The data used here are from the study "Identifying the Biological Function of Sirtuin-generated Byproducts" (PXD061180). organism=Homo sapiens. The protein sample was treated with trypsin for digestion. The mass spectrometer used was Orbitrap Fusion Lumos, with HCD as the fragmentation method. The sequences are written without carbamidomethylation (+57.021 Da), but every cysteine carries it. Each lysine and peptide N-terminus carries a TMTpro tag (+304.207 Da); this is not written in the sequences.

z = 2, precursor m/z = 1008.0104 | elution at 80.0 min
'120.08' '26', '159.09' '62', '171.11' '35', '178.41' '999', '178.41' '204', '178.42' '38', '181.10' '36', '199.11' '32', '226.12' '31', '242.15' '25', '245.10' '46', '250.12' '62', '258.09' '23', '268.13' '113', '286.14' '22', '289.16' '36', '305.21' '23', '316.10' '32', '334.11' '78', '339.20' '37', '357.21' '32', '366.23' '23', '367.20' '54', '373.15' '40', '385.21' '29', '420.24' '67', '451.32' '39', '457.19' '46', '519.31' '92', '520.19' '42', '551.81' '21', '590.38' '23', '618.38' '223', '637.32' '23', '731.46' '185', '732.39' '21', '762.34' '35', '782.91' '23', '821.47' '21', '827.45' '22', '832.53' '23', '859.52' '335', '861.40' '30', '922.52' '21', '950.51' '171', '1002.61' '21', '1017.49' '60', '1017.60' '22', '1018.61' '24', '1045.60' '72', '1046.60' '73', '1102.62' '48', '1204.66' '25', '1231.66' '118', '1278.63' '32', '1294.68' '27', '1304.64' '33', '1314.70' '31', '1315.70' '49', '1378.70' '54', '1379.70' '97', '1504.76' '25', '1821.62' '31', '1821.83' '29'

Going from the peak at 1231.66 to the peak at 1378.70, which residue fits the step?
The spacing of 147.04 matches methionine (M) with oxidation, whose residue mass is 147.04.

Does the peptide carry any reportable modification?
Reportable modification: yes; oxidation on M9.

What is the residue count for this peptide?
15 residues long.

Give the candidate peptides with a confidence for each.
DVVLQWGEM[+15.9949]PTSVAY, probability 99%

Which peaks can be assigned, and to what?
[(159.09, "imm W"), (268.13, "int(PTS-H2O)"), (286.14, "int(PTS)"), (305.21, "cleaved tag"), (316.10, "int(GEM[+15.9949]-H2O)"), (334.11, "int(GEM[+15.9949])"), (373.15, "int(WGE)"), (385.21, "int(PTSV)"), (420.24, "b1"), (519.31, "b2"), (520.19, "int(WGEM[+15.9949])"), (590.38, "a3"), (618.38, "b3"), (637.32, "y6"), (731.46, "b4"), (859.52, "b5"), (1017.60, "a6"), (1018.61, "a6 iso1"), (1045.60, "b6"), (1046.60, "b6 iso1"), (1102.62, "b7"), (1231.66, "b8"), (1314.70, "b9-CH4SO"), (1315.70, "b9-CH4SO iso1"), (1378.70, "b9")]

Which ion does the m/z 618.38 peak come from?
The signal at m/z 618.38 is annotated b3: the first 3 residues (DVV), charge 1+.

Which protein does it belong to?
TRAF2 and NCK-interacting protein kinase (TNIK, Q9UKE5), residues 1274 to 1288 (shared; other genes: 2).